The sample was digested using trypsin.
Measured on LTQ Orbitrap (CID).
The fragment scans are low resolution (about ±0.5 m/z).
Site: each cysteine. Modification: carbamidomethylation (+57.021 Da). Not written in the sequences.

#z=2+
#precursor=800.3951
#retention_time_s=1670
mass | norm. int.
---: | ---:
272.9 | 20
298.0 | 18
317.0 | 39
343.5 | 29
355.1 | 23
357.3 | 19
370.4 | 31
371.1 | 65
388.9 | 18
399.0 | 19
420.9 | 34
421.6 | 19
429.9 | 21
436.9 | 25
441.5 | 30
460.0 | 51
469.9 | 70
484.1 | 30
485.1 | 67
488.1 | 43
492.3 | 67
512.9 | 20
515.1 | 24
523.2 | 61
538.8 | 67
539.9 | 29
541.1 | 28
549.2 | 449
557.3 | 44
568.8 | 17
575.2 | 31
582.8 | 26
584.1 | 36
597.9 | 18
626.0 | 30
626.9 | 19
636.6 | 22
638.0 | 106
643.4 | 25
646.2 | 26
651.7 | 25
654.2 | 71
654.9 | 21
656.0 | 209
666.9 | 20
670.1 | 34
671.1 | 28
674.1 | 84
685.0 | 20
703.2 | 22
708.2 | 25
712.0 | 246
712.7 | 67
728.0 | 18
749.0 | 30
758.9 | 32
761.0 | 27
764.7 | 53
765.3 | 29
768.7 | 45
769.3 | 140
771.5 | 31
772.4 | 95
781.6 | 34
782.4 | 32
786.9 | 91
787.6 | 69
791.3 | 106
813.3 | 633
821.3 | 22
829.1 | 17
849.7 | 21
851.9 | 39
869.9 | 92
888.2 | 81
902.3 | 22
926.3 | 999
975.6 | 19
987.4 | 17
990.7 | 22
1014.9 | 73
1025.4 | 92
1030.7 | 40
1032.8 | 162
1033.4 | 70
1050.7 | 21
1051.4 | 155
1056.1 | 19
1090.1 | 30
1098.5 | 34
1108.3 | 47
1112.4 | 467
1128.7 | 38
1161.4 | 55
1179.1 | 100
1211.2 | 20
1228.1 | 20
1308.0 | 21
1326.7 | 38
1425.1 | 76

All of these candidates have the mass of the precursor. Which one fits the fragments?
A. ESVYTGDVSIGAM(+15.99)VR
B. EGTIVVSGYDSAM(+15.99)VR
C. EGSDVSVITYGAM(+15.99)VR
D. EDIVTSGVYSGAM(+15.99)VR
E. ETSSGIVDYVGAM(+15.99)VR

The answer is C. Per candidate, the matched b and y ions number 8 for A, 5 for B, 20 for C, 8 for D and 14 for E.

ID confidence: very high
Matched peaks:
* 926.3 = y8
* 813.3 = y7
* 1112.4 = y10
* 549.2 = y5
* 712.0 = y6
* 656.0 = b7-H2O
* 1051.4 = b10
* 769.3 = b8-H2O
* 791.3 = parent-H2O^2
* 1179.1 = b12
* 1025.4 = y9
* 786.9 = b8
* 674.1 = b7
* 888.2 = b9
* 469.9 = b5-H2O
* 1033.4 = b10-H2O
* 492.3 = y4
* 1161.4 = b12-H2O
* 460.0 = a5
* 1108.3 = b11
* 488.1 = b5
* 420.9 = y3
* 575.2 = b6